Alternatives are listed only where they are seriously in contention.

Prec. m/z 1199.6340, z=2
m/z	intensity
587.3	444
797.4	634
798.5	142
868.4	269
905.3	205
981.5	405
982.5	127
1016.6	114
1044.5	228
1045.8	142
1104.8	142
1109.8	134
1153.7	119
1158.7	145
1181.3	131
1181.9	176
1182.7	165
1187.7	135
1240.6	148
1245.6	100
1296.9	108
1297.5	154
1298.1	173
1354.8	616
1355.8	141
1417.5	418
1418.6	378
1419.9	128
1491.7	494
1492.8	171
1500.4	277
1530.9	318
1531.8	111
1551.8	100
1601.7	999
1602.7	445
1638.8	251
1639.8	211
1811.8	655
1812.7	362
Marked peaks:
y5	587.3
y7	797.4
y7+i	798.5
y8	868.4
y17²⁺	905.3
y9	981.5
y9+i	982.5
a9	1016.6
b9	1044.5
y11	1153.7
b10	1158.7
y12	1240.6
b11	1245.6
y13	1354.8
y13+i	1355.8
b13	1417.5
b13+i	1418.6
y14	1491.7
y14+i	1492.8
b14	1530.9
b14+i	1531.8
b15	1601.7
b15+i	1602.7
y15	1638.8
y15+i	1639.8
b17	1811.8
b17+i	1812.7
ID: FIVTEGIFHNSGDLAPLPELTK
Chance of being right: 0.90
Precursor error: -1.9 ppm
Share of listed intensity explained: 82%
Source protein: Serine palmitoyltransferase 1 (LCB1, P25045)
Protein's organism: Saccharomyces cerevisiae
Observed mass: 2397.253 Da

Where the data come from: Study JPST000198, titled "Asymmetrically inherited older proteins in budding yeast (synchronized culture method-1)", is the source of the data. The sample originates from Saccharomyces cerevisiae. Sample conditions: material: daughter cells; treatment: alpha-factor synchronization; time: one cell cycle after G1 release; fraction: fraction 5. The digestion used trypsin. The instrument was LTQ Orbitrap. The fragment scans are low resolution (about ±0.5 m/z).